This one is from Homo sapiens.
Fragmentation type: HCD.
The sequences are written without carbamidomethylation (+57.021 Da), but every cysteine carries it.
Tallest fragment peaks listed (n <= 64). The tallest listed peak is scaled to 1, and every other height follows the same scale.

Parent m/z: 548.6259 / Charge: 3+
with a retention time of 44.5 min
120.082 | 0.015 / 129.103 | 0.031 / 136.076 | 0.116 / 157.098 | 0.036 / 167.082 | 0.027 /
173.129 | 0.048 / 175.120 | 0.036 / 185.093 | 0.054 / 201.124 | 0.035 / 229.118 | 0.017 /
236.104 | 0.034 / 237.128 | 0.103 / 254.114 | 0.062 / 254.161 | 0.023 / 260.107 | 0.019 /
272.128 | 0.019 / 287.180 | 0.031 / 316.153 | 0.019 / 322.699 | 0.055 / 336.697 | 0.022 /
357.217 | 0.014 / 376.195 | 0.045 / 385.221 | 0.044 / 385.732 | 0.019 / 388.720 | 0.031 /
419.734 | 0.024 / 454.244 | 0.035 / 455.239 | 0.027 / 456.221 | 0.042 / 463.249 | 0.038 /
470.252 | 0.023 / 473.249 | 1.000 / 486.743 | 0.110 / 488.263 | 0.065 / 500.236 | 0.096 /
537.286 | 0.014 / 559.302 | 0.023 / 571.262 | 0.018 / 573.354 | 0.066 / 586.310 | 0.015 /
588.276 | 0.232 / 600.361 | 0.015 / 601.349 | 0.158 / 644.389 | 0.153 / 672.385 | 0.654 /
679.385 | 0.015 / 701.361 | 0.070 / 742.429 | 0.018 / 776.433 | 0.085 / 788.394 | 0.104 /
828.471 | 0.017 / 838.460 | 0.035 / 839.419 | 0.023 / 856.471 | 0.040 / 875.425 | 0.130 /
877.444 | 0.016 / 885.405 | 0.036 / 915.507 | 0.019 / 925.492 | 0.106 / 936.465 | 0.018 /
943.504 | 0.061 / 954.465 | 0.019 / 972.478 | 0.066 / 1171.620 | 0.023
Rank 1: PRFSIAPSSLDPSNR, probability 99%
Formula: C71H114N22O23; Intensity explained: 84%; Organism: Homo sapiens; Observed mass: 1642.856 Da; Order taken from the database: P1-R2, F3-S4, S13-N14
Peak annotations: y(4)+ at 473.249; b(6)+ at 672.385; y(5)+ at 588.276; b(5)+ at 601.349; a(6)+ at 644.389; y(8)+ at 875.425; y(9)++ at 486.743; b(9)-H2O+ at 925.492; y(7)+ at 788.394; y(4)++ at 237.128; internal PSSLD at 500.236; y(6)+ at 701.361; y(9)+ at 972.478; a(5)+ at 573.354; b(4)+ at 488.263; b(9)+ at 943.504; internal PS at 185.093; internal SI-CO at 173.129; y(3)+ at 376.195; b(7)++ at 385.221; y(4)-NH3+ at 456.221; b(8)+ at 856.471; b(9)-H2O++ at 463.249; internal PS-CO at 157.098; y(1)+ at 175.120; b(8)-H2O+ at 838.460; internal SI at 201.124; y(4)-H2O+ at 455.239; internal PS-H2O at 167.082; b(8)-H2O++ at 419.734; b(2)+ at 254.161; b(4)-H2O+ at 470.252; b(11)+ at 1171.620; b(6)++ at 336.697; y(9)-H2O+ at 954.465; internal SLD at 316.153; a(9)+ at 915.507; a(8)+ at 828.471; internal LD at 229.118; b(11)++ at 586.310; F immonium at 120.082